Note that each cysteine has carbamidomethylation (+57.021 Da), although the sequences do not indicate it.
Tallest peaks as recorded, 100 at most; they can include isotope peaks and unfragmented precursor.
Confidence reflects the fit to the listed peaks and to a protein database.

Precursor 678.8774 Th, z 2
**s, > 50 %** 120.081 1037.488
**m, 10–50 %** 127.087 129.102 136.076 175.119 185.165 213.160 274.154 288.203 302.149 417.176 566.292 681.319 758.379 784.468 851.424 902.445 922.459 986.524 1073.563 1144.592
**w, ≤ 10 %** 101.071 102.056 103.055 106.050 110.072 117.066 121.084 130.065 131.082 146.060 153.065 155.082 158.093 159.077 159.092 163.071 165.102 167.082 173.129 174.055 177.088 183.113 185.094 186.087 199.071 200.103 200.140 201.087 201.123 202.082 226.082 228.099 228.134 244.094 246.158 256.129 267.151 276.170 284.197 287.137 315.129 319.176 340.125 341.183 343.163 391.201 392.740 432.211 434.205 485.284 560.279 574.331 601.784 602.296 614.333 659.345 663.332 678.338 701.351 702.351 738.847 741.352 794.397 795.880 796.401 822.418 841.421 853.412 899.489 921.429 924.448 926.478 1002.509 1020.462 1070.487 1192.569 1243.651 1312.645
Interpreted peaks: y1 +R 175.119 | y2 +T 276.170 | y5 +GQL 574.331 | y7 +PL 784.468 | y7^2 392.740 | y8 +D 899.489 | y9 +S 986.524 | y10 +S 1073.563 | y11 +A 1144.592 | y12 +V 1243.651 | b2 +LV 213.160 | b3 +A 284.197 | y1-NH3 158.093 | a2 185.165 | Imm-Q 101.071
Putative peptide: LVASSDPLGQLTR, confident, 99%
Modified residues: none
Formula: C58H101N17O20
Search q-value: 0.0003
Taxon: Pseudomonas aeruginosa
Precursor neutral mass: 1355.740 Da

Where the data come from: Species: Pseudomonas aeruginosa BWHPSA046. Sample details: strain: PAO1; material: total cell lysate; extract: streptavidin enrichment of desthiobiotin-clicked proteins. The protease here was trypsin. The instrument was Q Exactive Plus. Fragment peaks have been charge-reduced to 1+ wherever their charge could be determined.